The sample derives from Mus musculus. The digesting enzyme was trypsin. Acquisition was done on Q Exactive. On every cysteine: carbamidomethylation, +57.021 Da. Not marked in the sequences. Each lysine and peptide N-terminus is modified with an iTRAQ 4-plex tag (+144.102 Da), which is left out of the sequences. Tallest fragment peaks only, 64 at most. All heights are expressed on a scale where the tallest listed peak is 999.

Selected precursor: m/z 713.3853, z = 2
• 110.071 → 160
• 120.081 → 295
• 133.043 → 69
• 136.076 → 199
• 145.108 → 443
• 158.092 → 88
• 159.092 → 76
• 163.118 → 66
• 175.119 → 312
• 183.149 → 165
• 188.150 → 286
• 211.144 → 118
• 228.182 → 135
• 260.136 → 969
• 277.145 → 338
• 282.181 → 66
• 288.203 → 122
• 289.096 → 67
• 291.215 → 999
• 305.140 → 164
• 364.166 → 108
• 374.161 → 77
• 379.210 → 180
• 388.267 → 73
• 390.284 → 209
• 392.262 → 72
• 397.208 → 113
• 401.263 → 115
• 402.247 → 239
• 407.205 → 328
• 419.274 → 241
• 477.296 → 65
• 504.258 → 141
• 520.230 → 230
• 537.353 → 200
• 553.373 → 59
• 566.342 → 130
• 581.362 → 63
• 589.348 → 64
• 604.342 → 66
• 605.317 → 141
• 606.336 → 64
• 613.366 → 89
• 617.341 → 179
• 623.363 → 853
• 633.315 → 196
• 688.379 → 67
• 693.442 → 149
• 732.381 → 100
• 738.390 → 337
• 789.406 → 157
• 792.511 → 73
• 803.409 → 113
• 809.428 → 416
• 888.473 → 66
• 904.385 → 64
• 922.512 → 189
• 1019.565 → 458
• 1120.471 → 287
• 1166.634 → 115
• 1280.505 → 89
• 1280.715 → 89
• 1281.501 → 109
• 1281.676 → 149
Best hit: DFPLADGFQK, probability 0.99
Modified residues: only the fixed ones
Molecular formula: C61[13C]6H100N14[15N]2O18
Monoisotopic mass: 1424.7544 Da
Error: +1.2 ppm
Matched intensity: 59%
Bond coverage: 9 of 9
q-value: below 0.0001
Protein match: Spermatogenesis associated 31 subfamily D, member 1D (Spata31d1d, E9Q5W2)
Measured neutral mass: 1424.756 Da
Order not shown by the fragments: none
Peaks accounted for:
* 291.215 = y1+
* 260.136 = b1+
* 623.363 = y4+
* 1019.565 = y8+
* 145.108 = intact tag
* 809.428 = y6+
* 738.390 = y5+
* 407.205 = b2+
* 120.081 = immonium F
* 419.274 = y2+
* 402.247 = y2-NH3+
* 922.512 = y7+
* 379.210 = a2+
* 617.341 = b4+
* 183.149 = internal PL-CO
* 504.258 = b3+
* 566.342 = y3+
* 211.144 = internal PL
* 1166.634 = y9+
* 401.263 = y2-H2O+
* 397.208 = internal PLAD
* 803.409 = b6+
* 688.379 = b5+
* 282.181 = internal PLA
* 606.336 = y4-NH3+
* 589.348 = a4+